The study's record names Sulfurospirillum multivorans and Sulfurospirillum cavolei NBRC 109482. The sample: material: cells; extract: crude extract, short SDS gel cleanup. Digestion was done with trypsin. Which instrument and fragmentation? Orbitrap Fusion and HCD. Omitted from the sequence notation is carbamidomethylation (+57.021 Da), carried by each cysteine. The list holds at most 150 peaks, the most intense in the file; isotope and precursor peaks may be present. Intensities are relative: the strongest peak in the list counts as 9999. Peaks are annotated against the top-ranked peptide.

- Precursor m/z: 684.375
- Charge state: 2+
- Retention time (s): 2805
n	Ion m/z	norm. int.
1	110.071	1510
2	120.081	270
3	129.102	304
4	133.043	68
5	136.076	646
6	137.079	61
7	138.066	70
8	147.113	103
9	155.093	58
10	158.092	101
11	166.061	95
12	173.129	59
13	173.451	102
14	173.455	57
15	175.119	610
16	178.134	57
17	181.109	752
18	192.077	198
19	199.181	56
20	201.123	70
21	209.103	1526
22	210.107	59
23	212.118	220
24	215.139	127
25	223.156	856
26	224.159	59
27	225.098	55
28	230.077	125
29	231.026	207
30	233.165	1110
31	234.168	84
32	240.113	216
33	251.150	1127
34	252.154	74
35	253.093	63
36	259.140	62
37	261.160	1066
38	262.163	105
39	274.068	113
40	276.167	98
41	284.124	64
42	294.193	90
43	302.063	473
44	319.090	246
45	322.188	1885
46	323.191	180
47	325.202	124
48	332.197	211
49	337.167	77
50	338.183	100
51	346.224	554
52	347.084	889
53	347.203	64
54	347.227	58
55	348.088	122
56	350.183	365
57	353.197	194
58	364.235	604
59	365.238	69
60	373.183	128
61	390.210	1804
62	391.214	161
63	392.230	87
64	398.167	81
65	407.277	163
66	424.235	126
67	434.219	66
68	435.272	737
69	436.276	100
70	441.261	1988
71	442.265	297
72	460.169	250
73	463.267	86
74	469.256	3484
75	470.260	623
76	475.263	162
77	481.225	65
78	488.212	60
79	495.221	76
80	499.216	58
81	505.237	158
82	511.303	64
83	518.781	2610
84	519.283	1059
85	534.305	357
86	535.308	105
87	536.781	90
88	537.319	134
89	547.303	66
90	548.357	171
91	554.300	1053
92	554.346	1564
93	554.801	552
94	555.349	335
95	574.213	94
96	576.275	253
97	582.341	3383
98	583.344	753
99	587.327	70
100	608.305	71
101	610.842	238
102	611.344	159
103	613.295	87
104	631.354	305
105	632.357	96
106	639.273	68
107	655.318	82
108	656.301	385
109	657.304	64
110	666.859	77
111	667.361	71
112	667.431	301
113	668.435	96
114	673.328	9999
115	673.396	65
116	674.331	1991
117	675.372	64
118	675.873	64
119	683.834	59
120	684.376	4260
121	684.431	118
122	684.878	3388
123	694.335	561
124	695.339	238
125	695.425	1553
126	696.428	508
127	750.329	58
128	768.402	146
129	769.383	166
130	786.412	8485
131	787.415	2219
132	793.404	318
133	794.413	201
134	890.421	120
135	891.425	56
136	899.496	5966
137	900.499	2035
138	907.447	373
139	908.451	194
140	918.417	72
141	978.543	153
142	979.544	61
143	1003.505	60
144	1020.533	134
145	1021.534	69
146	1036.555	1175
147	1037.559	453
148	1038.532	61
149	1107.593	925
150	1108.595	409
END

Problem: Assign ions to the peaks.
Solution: y1 +R (175.119); y2 +T (276.167); y3 +N (390.210); y4 +D (505.237); y5 +A (576.275); y6 +P (673.328); y6²⁺ (337.167); y7 +I (786.412); y8 +I (899.496); y9 +H (1036.555); y9²⁺ (518.781); y10 +A (1107.593); y10²⁺ (554.300); y11²⁺ +L (610.842); b2 +FL (261.160); b3 +A (332.197); b4 +H (469.256); b5 +I (582.341); b6 +I (695.425); b9 +PAD (978.543); y1-NH3 (158.092); y2-NH3 (259.140); y3-NH3 (373.183); y4-NH3 (488.212); y6-H2O (655.318); y6-NH3 (656.301); y7-H2O (768.402); y7-NH3 (769.383); a2 (233.165); a4 (441.261); a5 (554.346); a6 (667.431); precursor-H2O²⁺ (675.372); precursor²⁺ (684.376); AH-CO internal (181.109); AH internal (209.103); HI-CO internal (223.156); DN internal (230.077); HI internal (251.150); PAD internal (284.124); LAH internal (322.188); HII internal (364.235); PADN internal (398.167); LAHI internal (435.272); PADNT internal (499.216); Imm-H (110.071); Imm-F (120.081); AH internal iso1 (210.107); HI-CO internal iso1 (224.159); a2 iso1 (234.168); HI internal iso1 (252.154); b2 iso1 (262.163); LAH internal iso1 (323.191); HII internal iso1 (365.238); y3 iso1 (391.214); LAHI internal iso1 (436.276); a4 iso1 (442.265); b4 iso1 (470.260); y9²⁺ iso1 (519.283); y10²⁺ iso1 (554.801); a5 iso1 (555.349); b5 iso1 (583.344); y11²⁺ iso1 (611.344); y6-NH3 iso1 (657.304); a6 iso1 (668.435); y6 iso1 (674.331); precursor-H2O²⁺ iso1 (675.873); precursor²⁺ iso1 (684.878); b6 iso1 (696.428); y7 iso1 (787.415); y8 iso1 (900.499); b9 iso1 (979.544); y9 iso1 (1037.559); y10 iso1 (1108.595)

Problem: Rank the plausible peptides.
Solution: FLAHIIPADNTR
Probability: 99%
Next best: nothing close

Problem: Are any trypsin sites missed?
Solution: None were missed.

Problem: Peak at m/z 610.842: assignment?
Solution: At m/z 610.842: y11²⁺, corresponding to the last 11 residues (LAHIIPADNTR), charge 2+.